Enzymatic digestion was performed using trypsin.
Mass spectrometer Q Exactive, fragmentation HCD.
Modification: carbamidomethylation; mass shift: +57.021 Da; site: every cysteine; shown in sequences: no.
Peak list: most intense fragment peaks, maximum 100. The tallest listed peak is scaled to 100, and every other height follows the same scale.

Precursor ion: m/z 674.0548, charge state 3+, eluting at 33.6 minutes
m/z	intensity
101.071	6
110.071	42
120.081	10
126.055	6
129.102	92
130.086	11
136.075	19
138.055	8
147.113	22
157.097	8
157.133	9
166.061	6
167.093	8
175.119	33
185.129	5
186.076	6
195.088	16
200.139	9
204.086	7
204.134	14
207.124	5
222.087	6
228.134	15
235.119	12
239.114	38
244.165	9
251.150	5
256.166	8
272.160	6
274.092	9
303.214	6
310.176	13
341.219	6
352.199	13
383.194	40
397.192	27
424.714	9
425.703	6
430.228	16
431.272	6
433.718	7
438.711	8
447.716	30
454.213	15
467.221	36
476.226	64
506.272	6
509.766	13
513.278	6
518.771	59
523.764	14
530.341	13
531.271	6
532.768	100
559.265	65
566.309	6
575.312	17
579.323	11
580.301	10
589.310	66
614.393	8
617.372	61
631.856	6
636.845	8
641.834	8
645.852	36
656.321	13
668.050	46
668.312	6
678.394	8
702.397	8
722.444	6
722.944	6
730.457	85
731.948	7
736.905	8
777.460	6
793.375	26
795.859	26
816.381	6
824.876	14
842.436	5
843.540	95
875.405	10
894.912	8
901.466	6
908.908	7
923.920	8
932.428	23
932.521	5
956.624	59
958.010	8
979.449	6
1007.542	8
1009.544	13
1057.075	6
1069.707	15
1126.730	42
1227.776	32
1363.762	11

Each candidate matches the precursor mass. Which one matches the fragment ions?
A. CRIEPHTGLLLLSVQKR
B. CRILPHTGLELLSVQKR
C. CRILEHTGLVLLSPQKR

The peptide is CRIEPHTGLLLLSVQKR (A). The b and y ions that match come to 22 for A, 12 for B and 5 for C.

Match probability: 99%
Peak labels: 175.119 = y1; 303.214 = y2; 431.272 = y3; 530.341 = y4; 617.372 = y5; 730.457 = y6; 843.540 = y7; 956.624 = y8; 1069.707 = y9; 1126.730 = y10; 1227.776 = y11; 614.393 = y11²⁺; 559.265 = b4; 656.321 = b5; 793.375 = b6; 397.192 = b6²⁺; 447.716 = b7²⁺; 476.226 = b8²⁺; 532.768 = b9²⁺; 589.310 = b10²⁺; 645.852 = b11²⁺; 702.397 = b12²⁺; 722.444 = y13-H2O²⁺; 438.711 = b7-H2O²⁺; 467.221 = b8-H2O²⁺; 523.764 = b9-H2O²⁺; 580.301 = b10-H2O²⁺; 636.845 = b11-H2O²⁺; 736.905 = b13-H2O²⁺; 531.271 = a4; 668.050 = precursor-H2O³⁺; 200.139 = int VQ-CO; 207.124 = int PH-CO; 228.134 = int VQ; 235.119 = int PH; 239.114 = int HT; 272.160 = int TGL; 506.272 = int PHTGL; 101.071 = immonium Q; 110.071 = immonium H; 722.944 = y13-H2O²⁺+i